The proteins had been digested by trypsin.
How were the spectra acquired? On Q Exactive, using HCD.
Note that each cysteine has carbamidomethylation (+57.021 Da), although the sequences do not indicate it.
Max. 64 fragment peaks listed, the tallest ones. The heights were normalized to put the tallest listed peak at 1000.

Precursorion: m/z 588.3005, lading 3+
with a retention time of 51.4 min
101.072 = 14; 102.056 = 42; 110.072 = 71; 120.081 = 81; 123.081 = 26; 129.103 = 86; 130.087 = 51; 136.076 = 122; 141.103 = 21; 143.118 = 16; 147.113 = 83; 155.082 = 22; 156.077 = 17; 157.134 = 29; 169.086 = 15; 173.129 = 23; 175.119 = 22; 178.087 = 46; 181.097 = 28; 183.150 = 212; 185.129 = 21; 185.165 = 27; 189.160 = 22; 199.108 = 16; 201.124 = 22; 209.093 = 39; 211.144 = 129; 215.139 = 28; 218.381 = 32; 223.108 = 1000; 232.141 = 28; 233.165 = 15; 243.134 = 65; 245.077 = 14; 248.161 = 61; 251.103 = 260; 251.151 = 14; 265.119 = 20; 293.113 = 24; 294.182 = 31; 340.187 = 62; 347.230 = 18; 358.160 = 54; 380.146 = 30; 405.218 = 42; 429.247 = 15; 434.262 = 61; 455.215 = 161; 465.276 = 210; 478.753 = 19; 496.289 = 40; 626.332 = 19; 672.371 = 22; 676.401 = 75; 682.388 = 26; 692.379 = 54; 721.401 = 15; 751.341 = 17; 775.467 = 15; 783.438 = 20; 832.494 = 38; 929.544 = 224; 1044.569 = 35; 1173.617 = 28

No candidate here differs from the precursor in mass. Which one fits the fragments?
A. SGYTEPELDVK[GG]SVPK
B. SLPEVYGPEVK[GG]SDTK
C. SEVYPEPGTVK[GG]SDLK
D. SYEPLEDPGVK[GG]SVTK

Option D.

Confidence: very strong
Peak assignments:
E immonium: 102.056
y1-H2O: 129.103
y1-NH3: 130.087
Y immonium: 136.076
y1: 147.113
PG internal: 155.082
VT-CO internal: 173.129
PL-CO internal: 183.150
VT internal: 201.124
PL internal: 211.144
LE-CO internal: 215.139
a2: 223.108
LE internal: 243.134
ED internal: 245.077
y2: 248.161
b2: 251.103
YE-CO internal: 265.119
YE internal: 293.113
EPL internal: 340.187
y3: 347.230
LED internal: 358.160
b3: 380.146
VK[GG]S internal: 429.247
y4: 434.262
PLED internal: 455.215
y8++: 465.276
PGVK[GG] internal: 496.289
y5: 676.401
PGVK[GG]SV internal: 682.388
y12++: 692.379
y6: 775.467
y7: 832.494
y8: 929.544
y9: 1044.569
y10: 1173.617